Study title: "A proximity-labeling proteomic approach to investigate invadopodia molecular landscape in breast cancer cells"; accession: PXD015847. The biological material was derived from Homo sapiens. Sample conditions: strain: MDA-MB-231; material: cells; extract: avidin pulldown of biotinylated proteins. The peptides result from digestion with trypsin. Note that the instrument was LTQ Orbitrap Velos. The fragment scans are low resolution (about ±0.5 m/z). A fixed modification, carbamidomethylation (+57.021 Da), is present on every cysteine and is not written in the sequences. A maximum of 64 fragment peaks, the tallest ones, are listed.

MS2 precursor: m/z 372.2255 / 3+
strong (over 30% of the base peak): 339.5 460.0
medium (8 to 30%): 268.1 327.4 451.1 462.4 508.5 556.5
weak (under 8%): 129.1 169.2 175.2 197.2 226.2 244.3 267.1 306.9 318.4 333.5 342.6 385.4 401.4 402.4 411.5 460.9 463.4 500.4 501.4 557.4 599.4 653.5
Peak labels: 556.5 is y5; 653.5 is y6; 327.4 is y6 2+; 411.5 is y8 2+; 460.0 is y9 2+; 508.5 is y10 2+; 339.5 is y10 3+; 197.2 is b2; 462.4 is b5; 226.2 is y2-H2O; 318.4 is y6-H2O 2+; 451.1 is y9-H2O 2+; 169.2 is a2; 463.4 is b5 M+1; 557.4 is y5 M+1
Top hit: VPPPAPPSKPK (99%)
Modified residues: none | Formula: C53H87N13O13 | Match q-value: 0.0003 | Species: Homo sapiens | Observed mass: 1113.655 Da | Residues the ladder does not order: P4-A5, P7-K11